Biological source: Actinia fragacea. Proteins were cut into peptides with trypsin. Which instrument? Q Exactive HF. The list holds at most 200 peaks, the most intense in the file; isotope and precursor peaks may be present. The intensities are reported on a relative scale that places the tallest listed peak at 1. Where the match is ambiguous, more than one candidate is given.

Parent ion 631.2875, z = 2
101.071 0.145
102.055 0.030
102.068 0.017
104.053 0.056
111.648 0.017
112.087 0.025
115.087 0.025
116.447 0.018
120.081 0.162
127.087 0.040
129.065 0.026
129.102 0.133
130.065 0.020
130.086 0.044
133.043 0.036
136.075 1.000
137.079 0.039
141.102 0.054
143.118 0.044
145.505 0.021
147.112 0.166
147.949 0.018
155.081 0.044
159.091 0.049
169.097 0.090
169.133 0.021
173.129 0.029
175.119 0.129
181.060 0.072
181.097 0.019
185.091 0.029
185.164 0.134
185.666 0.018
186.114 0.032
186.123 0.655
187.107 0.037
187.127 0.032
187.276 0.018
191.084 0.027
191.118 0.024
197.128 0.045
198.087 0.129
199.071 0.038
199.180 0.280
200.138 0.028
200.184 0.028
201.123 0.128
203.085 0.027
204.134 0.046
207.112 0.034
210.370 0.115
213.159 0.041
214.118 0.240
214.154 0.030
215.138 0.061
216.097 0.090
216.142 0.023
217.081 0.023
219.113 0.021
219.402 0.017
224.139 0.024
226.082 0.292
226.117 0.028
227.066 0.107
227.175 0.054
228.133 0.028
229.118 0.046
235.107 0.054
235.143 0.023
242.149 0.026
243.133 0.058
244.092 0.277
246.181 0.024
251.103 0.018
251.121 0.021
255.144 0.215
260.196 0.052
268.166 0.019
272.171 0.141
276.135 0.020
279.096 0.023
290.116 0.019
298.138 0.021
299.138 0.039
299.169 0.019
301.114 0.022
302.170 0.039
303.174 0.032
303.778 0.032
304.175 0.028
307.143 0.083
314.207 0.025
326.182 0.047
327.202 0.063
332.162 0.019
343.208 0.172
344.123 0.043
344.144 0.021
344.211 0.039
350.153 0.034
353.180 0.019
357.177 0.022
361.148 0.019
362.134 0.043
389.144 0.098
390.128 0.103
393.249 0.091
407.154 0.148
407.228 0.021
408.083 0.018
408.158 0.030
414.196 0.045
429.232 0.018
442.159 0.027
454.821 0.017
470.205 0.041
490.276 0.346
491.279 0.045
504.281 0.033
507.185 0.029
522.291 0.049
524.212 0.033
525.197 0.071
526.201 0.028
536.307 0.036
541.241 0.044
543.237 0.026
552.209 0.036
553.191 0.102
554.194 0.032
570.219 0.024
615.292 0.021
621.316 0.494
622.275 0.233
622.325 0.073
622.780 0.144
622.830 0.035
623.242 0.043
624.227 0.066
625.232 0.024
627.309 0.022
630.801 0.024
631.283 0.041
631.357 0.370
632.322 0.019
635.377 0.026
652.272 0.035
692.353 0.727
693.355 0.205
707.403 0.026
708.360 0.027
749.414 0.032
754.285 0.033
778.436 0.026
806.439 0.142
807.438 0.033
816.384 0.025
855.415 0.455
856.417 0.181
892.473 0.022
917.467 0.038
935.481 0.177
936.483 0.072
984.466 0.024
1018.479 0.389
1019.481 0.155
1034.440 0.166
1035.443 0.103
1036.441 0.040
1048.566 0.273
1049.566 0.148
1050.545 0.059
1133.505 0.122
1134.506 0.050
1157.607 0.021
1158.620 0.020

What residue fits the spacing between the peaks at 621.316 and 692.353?
The separation is 71.037, consistent with alanine (A) at residue mass 71.037.

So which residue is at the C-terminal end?
The residue is arginine (R).

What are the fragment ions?
175.119 -> y1 +R, 272.171 -> y2 +P, 343.208 -> y3 +A, 490.276 -> y4 +F, 621.316 -> y5 +M, 692.353 -> y6 +A, 855.415 -> y7 +Y, 1018.479 -> y8 +Y, 1133.505 -> y9 +D, 244.092 -> b2 +QD, 407.154 -> b3 +Y, 570.219 -> b4 +Y, 255.144 -> y2-NH3, 326.182 -> y3-NH3, 226.082 -> b2-H2O, 227.066 -> b2-NH3, 389.144 -> b3-H2O, 390.128 -> b3-NH3, 552.209 -> b4-H2O, 553.191 -> b4-NH3, 623.242 -> b5-H2O, 624.227 -> b5-NH3, 754.285 -> b6-H2O, 101.071 -> a1, 216.097 -> a2, 622.275 -> parent-H2O 2+, 631.283 -> parent 2+, 141.102 -> int(AP-CO), 169.097 -> int(AP), 191.118 -> int(FA-CO), 203.085 -> int(AM), 207.112 -> int(YA-CO), 219.113 -> int(FA), 235.107 -> int(YA), 251.103 -> int(DY-CO), 279.096 -> int(DY), 350.153 -> int(AMF), 442.159 -> int(DYY), 104.053 -> imm(M), 112.087 -> imm(R-NH3), 120.081 -> imm(F), 136.075 -> imm(Y), 137.079 -> imm(Y) isotope, 344.211 -> y3 isotope, 408.158 -> b3 isotope, 491.279 -> y4 isotope, 554.194 -> b4-NH3 isotope, 622.325 -> y5 isotope, 622.780 -> parent-H2O 2+ isotope, 625.232 -> b5-NH3 isotope, 693.355 -> y6 isotope, 856.417 -> y7 isotope, 1019.481 -> y8 isotope, 1134.506 -> y9 isotope

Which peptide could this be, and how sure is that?
1. QDYYAMFAPR	near certain, 99%
Likely co-fragmented peptide: NVLEGNIEFVK, charge 2, m/z 631.34; its peaks: 147.112 -> y1, 214.118 -> b2, 246.181 -> y2, 327.202 -> b3, 393.249 -> y3, 522.291 -> y4, 627.309 -> b6, 635.377 -> y5, 749.414 -> y6, 806.439 -> y7, 935.481 -> y8, 1048.566 -> y9